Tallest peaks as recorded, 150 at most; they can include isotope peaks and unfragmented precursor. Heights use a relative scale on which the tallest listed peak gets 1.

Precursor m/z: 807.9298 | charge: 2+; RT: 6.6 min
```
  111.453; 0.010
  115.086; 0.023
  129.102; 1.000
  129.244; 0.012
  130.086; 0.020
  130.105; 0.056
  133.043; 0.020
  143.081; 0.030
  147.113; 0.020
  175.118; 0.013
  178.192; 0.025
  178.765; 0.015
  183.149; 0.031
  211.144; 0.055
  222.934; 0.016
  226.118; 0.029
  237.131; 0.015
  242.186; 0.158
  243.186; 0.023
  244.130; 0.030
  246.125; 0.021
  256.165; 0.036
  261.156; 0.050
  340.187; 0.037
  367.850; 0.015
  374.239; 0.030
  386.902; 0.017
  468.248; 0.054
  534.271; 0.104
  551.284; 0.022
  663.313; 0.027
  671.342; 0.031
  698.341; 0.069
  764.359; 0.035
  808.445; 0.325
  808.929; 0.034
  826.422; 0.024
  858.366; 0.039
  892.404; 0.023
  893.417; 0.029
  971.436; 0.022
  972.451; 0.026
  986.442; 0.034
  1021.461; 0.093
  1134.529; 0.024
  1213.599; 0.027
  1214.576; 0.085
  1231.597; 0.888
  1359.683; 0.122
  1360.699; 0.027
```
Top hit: AAIKPLEQTEC[Carbamidomethyl]LNK
ID confidence: 0.99
Modified residues: carbamidomethylation on C11
Precursor error: +0.2 ppm
Intensity explained: 77%
Bond coverage: 10 of 13
Order not shown by the fragments: P5-L6, E7-Q8
Fragment assignments: 115.086 -> a2 | 129.102 -> y1-H2O | 130.086 -> y1-NH3 | 130.105 -> y1-H2O 13C | 133.043 -> immonium C(cam) | 143.081 -> b2 | 147.113 -> y1 | 183.149 -> int PL-CO | 211.144 -> int PL | 242.186 -> int IK | 244.130 -> y2-NH3 | 256.165 -> b3 | 261.156 -> y2 | 340.187 -> int PLE | 374.239 -> y3 | 468.248 -> int PLEQ | 534.271 -> y4 | 663.313 -> y5 | 671.342 -> y11-H2O++ | 764.359 -> y6 | 1021.461 -> y8 | 1214.576 -> y10-NH3 | 1231.597 -> y10 | 1359.683 -> y11

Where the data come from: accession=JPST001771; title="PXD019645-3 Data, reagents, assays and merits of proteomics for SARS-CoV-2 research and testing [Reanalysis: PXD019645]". Recorded for this sample: material: cells. Digest: trypsin. MS instrument: Orbitrap Fusion Lumos.